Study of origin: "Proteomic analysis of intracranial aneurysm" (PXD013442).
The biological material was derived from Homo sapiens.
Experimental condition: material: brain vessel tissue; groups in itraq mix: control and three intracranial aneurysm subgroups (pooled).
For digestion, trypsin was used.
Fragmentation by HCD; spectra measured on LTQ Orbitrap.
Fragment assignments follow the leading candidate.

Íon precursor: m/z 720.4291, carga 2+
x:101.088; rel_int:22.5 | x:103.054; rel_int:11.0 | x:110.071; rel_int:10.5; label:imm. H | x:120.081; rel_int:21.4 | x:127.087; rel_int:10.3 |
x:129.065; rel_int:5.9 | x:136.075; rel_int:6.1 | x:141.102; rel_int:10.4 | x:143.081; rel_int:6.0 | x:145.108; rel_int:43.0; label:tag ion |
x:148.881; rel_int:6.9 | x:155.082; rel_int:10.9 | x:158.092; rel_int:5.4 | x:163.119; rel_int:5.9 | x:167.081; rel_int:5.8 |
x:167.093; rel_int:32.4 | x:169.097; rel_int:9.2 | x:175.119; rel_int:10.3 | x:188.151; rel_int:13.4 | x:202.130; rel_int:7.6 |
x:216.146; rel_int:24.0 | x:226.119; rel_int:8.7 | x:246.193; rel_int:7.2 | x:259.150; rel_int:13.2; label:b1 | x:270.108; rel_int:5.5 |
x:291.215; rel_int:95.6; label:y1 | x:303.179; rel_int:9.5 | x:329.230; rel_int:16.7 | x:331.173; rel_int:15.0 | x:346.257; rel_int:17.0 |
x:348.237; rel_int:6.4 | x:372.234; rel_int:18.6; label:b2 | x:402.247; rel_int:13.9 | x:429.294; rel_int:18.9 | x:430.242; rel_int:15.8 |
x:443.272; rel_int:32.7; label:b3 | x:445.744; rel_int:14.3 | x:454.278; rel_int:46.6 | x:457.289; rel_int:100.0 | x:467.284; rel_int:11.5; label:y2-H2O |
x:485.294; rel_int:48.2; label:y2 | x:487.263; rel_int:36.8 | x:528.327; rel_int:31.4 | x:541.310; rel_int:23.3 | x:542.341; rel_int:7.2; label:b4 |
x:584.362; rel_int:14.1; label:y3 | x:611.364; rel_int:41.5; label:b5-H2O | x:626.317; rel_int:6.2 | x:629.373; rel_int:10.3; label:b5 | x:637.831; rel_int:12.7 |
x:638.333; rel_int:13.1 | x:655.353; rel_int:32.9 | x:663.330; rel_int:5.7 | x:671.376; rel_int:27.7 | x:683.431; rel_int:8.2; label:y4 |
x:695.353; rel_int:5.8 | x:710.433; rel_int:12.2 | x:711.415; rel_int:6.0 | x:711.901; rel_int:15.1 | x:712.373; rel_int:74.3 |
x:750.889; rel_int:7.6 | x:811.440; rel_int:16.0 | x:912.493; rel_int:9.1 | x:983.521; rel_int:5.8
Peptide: (+144.10)-NLAVSQVVH(+57.02)K(+144.10), 90%
Mods: an iTRAQ 4-plex tag on the N-terminus, carbamidomethylation on H9 and an iTRAQ 4-plex tag on K10 | Monoisotopic mass: 1438.8500 Da | Source protein: Alpha-1-antichymotrypsin (SERPINA3, P01011) | Protein positions: 351-360 | Organism: Homo sapiens | Precursor neutral mass: 1438.844 Da